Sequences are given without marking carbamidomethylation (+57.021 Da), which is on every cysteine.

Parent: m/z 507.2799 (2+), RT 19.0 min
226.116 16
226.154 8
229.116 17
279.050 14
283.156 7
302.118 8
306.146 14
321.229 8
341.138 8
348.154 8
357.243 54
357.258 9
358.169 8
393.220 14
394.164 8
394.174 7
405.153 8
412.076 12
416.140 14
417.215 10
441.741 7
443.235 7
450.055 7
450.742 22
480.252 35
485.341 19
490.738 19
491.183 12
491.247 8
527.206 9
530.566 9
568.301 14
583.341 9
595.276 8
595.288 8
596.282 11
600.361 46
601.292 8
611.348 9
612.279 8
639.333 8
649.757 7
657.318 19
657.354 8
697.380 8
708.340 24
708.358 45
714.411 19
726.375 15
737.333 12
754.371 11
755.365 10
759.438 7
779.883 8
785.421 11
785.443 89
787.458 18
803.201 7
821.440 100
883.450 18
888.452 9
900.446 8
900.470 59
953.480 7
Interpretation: LDANDKPLK (99%)
Mods: none; Elemental formula: C44H76N12O15; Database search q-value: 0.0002; Specificity: one end was not made by the enzyme; Residues whose order the peaks leave open: L8-K9
Annotation: 785.443 is y7, 900.470 is y8, 357.243 is y3, 600.361 is y5, 450.742 is y8++, 657.318 is b6, 485.341 is y4, 714.411 is y6, 883.450 is y8-NH3, 229.116 is b2, 726.375 is a7, 416.140 is int. DAND, 393.220 is y7++, 737.333 is b7-NH3, 754.371 is b7, 583.341 is y5-NH3, 697.380 is y6-NH3, 358.169 is int. NDK, 441.741 is y8-H2O++

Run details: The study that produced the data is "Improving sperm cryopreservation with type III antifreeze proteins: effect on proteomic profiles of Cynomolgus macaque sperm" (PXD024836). Conditions of this sample: organism: Macaca fascicularis; material: sperm. Peptides were produced with trypsin as the protease. Measured on timsTOF Pro.